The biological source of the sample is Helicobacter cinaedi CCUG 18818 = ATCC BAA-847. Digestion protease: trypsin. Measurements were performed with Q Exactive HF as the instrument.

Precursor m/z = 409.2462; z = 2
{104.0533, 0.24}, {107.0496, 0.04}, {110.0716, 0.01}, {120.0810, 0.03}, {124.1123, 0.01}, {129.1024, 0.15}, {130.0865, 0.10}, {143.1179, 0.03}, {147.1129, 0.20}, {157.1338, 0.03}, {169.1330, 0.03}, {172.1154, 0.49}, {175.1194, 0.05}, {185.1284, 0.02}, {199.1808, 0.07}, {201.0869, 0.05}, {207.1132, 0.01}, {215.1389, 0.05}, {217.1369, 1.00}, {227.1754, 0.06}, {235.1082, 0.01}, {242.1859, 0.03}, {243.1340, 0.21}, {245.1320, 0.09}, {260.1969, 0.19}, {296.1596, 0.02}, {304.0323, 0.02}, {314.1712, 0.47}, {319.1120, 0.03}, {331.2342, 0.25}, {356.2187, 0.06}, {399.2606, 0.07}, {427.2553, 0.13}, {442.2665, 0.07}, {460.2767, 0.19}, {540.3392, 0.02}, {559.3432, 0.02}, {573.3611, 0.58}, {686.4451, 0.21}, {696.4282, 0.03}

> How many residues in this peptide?
7 residues in total.

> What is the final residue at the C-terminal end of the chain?
Residue: lysine (K).

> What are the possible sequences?
MIIEALK
Conf.: 99%

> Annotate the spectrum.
{"104.05": "immonium M", "129.10": "y1-H2O", "130.09": "y1-NH3", "147.11": "y1", "157.13": "internal AL-CO", "185.13": "internal AL", "199.18": "internal II-CO", "201.09": "internal EA", "215.14": "internal IE-CO", "217.14": "a2", "227.18": "internal II", "242.19": "y2-H2O", "243.13": "internal IE", "245.13": "b2", "260.20": "y2", "296.16": "internal IEA-H2O", "314.17": "internal IEA", "331.23": "y3", "356.22": "internal IIE", "427.26": "internal IIEA", "442.27": "y4-H2O", "460.28": "y4", "573.36": "y5", "686.45": "y6"}

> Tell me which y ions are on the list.
y1, y2, y3, y4, y5 and y6.